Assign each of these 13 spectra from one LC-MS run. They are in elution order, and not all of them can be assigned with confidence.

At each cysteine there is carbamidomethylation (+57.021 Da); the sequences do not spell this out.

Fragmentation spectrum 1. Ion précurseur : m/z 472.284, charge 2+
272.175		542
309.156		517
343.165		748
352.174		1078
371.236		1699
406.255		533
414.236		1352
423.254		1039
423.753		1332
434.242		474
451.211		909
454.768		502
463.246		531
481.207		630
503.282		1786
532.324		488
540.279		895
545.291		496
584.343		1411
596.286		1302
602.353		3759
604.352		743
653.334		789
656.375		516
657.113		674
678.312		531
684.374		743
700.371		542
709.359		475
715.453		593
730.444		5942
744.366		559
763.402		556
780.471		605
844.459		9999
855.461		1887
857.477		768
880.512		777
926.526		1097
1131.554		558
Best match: VNKVNEIK
ID confidence: 95%
Fragment ions: 730.44 -> y6 | 602.35 -> y5 | 503.28 -> y4 | 371.24 -> y3-18 | 584.34 -> y5-18 | 414.24 -> y7-17^2+ | 684.37 -> b6 | 656.38 -> a6

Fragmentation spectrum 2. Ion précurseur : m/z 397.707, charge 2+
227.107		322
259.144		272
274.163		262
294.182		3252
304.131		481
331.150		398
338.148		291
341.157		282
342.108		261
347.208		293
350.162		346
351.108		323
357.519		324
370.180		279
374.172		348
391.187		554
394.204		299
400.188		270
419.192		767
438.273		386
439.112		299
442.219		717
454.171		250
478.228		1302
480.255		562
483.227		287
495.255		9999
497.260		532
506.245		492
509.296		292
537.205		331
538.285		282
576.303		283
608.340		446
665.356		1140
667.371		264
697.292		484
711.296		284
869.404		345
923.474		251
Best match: EGISNFK
ID confidence: 98%
Fragment ions: 495.26 -> y4 | 294.18 -> y2 | 478.23 -> y4-17 | 665.36 -> y6 | 608.34 -> y5 | 483.23 -> b5-18

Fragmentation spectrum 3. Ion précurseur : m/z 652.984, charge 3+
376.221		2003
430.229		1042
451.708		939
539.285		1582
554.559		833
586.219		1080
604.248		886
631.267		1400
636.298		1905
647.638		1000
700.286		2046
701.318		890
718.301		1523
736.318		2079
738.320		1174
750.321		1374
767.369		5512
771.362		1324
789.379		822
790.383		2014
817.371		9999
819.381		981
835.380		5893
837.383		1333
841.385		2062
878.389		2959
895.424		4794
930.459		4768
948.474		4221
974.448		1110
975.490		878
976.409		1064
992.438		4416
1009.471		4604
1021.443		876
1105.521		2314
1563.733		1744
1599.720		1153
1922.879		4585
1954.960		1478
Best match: EFEKDSVINQNNYTQK
ID confidence: 90%
Fragment ions: 817.37 -> b7-18 | 835.38 -> b7 | 767.37 -> y6 | 895.42 -> y7 | 930.46 -> b8-18 | 1009.47 -> y8 | 992.44 -> y8-17 | 948.47 -> b8 | 1105.52 -> y9-17 | 736.32 -> b6 | 376.22 -> y3 | 636.30 -> y5-17 | 1563.73 -> b13-18 | 539.29 -> y4 | 718.30 -> b6-18 | 631.27 -> b5-18 | 430.23 -> internal KDSV | 701.32 -> b12-17^2+

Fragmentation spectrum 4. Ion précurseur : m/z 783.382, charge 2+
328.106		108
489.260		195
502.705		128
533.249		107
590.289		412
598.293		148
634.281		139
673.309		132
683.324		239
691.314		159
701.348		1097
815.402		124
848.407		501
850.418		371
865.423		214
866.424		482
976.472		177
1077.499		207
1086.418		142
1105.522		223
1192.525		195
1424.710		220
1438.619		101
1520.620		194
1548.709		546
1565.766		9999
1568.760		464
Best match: GKQFEQFPDDVQK
ID confidence: 99%
Fragment ions: 1565.77 -> parent | 701.35 -> y6 | 848.41 -> y7 | 590.29 -> b5 | 683.32 -> y6-18 | 1105.52 -> y9 | 865.42 -> b7 | 1077.50 -> b9 | 489.26 -> y4 | 1192.53 -> b10 | 976.47 -> y8

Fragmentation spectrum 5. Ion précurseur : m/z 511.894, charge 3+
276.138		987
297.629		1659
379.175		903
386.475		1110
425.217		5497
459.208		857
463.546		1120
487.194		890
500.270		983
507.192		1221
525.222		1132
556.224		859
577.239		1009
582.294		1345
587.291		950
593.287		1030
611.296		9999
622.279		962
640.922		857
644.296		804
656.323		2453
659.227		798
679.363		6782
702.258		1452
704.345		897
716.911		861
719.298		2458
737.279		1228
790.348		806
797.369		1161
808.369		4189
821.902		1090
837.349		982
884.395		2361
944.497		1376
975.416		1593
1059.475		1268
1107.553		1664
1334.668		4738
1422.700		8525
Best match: DPHHYSWWSYR
ID confidence: 90%
Fragment ions: 611.30 -> y4 | 425.22 -> y3 | 719.30 -> b6-18 | 884.40 -> y6 | 797.37 -> y5 | 525.22 -> internal HHYS | 593.29 -> y4-18

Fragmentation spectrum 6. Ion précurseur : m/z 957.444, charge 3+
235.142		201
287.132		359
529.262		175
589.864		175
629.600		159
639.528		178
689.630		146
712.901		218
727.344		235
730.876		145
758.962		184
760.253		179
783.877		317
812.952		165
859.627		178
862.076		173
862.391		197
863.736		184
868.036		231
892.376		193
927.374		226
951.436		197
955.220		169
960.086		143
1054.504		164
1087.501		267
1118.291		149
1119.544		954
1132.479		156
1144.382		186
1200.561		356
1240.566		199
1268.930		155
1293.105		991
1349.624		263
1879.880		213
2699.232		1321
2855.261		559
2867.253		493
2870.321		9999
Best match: TANPSYEEVCTGTTGHAEVVQITYDK
ID confidence: 90%
Fragment ions: 2870.32 -> parent | 287.13 -> b3 | 1200.56 -> y21^2+ | 1349.62 -> y24^2+ | 1879.88 -> y17 | 951.44 -> parent-18^3+ | 892.38 -> b8 | 862.08 -> y23^3+ | 1054.50 -> y19^2+ | 730.88 -> y13^2+

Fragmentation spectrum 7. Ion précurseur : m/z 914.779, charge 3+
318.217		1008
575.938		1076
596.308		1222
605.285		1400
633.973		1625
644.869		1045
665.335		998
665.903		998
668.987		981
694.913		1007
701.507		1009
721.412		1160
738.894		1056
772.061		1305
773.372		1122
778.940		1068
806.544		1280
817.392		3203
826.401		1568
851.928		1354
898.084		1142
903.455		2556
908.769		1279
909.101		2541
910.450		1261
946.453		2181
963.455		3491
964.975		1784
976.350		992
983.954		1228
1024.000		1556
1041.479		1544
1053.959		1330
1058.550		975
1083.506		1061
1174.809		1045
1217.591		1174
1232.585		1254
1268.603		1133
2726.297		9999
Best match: AKNIDSSTPFGTQQNLNTESYEGIK
ID confidence: 60%
Fragment ions: 963.46 -> y17^2+ | 817.39 -> b8 | 909.10 -> parent-17^3+ | 1024.00 -> b19^2+ | 851.93 -> b16^2+ | 908.77 -> parent-18^3+ | 665.34 -> b13-18^2+

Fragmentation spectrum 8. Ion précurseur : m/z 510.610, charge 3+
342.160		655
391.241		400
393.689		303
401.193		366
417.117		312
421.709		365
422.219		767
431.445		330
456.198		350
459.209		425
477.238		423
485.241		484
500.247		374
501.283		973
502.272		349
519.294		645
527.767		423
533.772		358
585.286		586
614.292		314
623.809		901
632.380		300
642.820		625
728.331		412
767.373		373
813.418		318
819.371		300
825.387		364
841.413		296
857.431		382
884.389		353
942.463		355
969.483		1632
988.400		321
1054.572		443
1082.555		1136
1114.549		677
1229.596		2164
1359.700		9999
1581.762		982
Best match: GILDRDNNLQIMK
ID confidence: 90%
Fragment ions: 1359.70 -> y11 | 1229.60 -> y10-17 | 501.28 -> y4-18 | 623.81 -> y10^2+ | 422.22 -> y7-17^2+ | 1114.55 -> y9-17 | 519.29 -> y4 | 391.24 -> y3 | 500.25 -> internal LDRD | 767.37 -> b7-17 | 502.27 -> y4-17 | 632.38 -> y5

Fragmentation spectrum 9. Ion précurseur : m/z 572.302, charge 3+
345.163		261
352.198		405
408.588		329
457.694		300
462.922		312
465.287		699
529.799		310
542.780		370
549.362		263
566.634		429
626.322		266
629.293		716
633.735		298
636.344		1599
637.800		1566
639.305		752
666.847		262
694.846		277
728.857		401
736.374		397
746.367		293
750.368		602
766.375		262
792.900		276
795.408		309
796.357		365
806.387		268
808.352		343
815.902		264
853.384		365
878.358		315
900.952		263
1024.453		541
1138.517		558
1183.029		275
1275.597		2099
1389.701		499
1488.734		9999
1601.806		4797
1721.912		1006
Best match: IITIHLGNGCSMTAVK
ID confidence: 90%
Fragment ions: 1488.73 -> y14 | 1601.81 -> y15 | 636.34 -> y6 | 637.80 -> y12^2+ | 629.29 -> y12-17^2+ | 1024.45 -> y10 | 566.63 -> parent-17^3+ | 352.20 -> internal TIH | 796.36 -> y7 | 853.38 -> y8 | 792.90 -> y15-17^2+

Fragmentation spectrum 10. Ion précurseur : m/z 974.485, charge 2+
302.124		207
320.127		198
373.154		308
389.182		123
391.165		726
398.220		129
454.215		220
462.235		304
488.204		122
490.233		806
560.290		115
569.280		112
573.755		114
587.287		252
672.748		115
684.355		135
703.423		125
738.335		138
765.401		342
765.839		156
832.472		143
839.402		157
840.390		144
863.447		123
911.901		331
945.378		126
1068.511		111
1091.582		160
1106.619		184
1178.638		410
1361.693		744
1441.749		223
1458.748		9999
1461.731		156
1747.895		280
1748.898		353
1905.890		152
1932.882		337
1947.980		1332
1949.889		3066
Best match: VTSMAPPSSGGICLAQIMK
ID confidence: 90%
Fragment ions: 1458.75 -> y14 | 1947.98 -> parent | 490.23 -> b5 | 1361.69 -> y13 | 391.17 -> internal TSMA | 765.40 -> y15^2+ | 587.29 -> b6 | 320.13 -> internal TSM | 840.39 -> b9-18 | 703.42 -> y6 | 863.45 -> y7 | 569.28 -> b6-18

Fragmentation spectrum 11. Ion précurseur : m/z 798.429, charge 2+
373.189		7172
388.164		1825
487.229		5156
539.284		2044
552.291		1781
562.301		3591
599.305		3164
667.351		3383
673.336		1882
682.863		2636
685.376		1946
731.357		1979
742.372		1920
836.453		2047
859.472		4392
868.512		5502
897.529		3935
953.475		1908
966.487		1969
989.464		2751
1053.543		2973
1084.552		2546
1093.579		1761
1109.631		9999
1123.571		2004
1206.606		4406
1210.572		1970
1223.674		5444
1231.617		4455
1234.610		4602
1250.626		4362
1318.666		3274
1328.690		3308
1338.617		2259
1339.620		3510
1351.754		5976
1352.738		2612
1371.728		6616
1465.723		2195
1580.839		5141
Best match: MLQNPDVLHTTITL
ID confidence: 90%
Fragment ions: 1109.63 -> y10 | 373.19 -> b3 | 1223.67 -> y11 | 487.23 -> b4 | 1250.63 -> b11 | 897.53 -> y8 | 667.35 -> y12-18^2+ | 685.38 -> y6

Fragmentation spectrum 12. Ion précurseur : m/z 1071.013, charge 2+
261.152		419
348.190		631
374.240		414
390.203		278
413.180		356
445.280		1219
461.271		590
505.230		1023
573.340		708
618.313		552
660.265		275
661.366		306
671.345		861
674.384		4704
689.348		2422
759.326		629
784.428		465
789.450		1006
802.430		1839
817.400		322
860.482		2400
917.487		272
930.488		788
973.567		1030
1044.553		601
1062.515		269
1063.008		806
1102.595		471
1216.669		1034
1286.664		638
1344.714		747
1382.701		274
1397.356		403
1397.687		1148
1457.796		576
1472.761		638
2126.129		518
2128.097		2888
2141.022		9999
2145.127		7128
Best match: NNTQSDVNGFFDIEVISNK
ID confidence: 90%
Fragment ions: 2141.02 -> parent | 348.19 -> y3 | 759.33 -> b7 | 461.27 -> y4 | 261.15 -> y2 | 660.27 -> b6 | 1382.70 -> y12 | 917.49 -> y8 | 1062.52 -> parent-17^2+

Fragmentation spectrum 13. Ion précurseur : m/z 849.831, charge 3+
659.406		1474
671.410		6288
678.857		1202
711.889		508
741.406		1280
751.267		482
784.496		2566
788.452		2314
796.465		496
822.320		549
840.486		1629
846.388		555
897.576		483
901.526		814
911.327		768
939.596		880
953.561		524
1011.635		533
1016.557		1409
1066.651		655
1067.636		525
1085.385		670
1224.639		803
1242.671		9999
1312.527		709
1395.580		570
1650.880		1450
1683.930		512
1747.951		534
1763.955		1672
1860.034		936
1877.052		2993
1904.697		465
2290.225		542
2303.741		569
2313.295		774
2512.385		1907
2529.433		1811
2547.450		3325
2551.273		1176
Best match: KIAEEGIVLLQNNNNILPINLSK
ID confidence: 90%
Fragment ions: 671.41 -> y6 | 2547.45 -> parent | 1877.05 -> b17 | 784.50 -> y7 | 1763.96 -> b16 | 840.49 -> b8 | 1650.88 -> b15 | 741.41 -> b7 | 1860.03 -> b17-17 | 1066.65 -> b10 | 1011.64 -> y9 | 953.56 -> b9 | 711.89 -> b13^2+ | 897.58 -> y8

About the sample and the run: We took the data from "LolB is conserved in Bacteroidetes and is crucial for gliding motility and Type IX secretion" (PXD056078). The sample is from Flavobacterium johnsoniae. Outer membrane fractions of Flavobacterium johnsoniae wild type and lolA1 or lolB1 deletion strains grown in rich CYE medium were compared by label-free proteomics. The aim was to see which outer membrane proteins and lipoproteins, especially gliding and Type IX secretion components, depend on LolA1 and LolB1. Digestion was done with trypsin. Recorded on timsTOF Pro.